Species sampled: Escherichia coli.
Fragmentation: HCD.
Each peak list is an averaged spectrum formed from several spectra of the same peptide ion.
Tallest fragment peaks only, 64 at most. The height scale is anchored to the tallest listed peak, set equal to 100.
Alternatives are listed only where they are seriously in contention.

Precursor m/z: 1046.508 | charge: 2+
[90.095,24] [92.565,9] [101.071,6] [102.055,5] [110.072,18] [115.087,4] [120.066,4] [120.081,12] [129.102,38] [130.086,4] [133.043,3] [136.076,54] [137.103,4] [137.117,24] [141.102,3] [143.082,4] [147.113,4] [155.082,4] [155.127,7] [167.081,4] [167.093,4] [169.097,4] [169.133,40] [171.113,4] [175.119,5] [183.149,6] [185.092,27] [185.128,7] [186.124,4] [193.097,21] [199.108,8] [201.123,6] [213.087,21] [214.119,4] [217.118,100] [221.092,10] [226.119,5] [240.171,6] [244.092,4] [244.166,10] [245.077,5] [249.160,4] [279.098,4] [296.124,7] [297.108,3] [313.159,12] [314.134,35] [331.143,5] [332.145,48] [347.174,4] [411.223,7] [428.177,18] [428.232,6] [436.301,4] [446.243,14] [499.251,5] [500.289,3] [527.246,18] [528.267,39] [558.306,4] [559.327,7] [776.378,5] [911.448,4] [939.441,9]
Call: SMKVLGC[Carbamidomethyl]YPSENVVPVDPT, firm
Matched intensity: 57%
Residues whose order the peaks leave open: S1-K3, G6-C7, P9-V14, P15-V16
Identified fragments:
[90.095,24][?] [92.565,9][?] [101.071,6][?] [102.055,5][y1-H2O+] [110.072,18][?] [115.087,4][?] [120.066,4][y1+] [120.081,12][?] [129.102,38][?] [130.086,4][?] [133.043,3][immonium C(cam)] [136.076,54][immonium Y] [137.103,4][?] [137.117,24][?] [141.102,3][?] [143.082,4][?] [147.113,4][?] [155.082,4][?] [155.127,7][?] [167.081,4][PS-H2O internal] [167.093,4][?] [169.097,4][?] [169.133,40][?] [171.113,4][LG internal] [175.119,5][?] [183.149,6][?] [185.092,27][PS internal] [185.128,7][?] [186.124,4][NV-CO internal] [193.097,21][?] [199.108,8][y2-H2O+] [201.123,6][?] [213.087,21][DP internal] [214.119,4][NV internal] [217.118,100][y2+] [221.092,10][?] [226.119,5][?] [240.171,6][?] [244.092,4][EN internal] [244.166,10][?] [245.077,5][?] [249.160,4][?] [279.098,4][?] [296.124,7][?] [297.108,3][?] [313.159,12][?] [314.134,35][y3-H2O+] [331.143,5][LGC[Carbamidomethyl] internal] [332.145,48][y3+] [347.174,4][b3+] [411.223,7][VPVD internal] [428.177,18][PSEN internal] [428.232,6][b4-H2O+] [436.301,4][?] [446.243,14][b4+] [499.251,5][?] [500.289,3][?] [527.246,18][PSENV internal] [528.267,39][y5+] [558.306,4][?] [559.327,7][b5+] [776.378,5][b7+] [911.448,4][a8+] [939.441,9][b8+]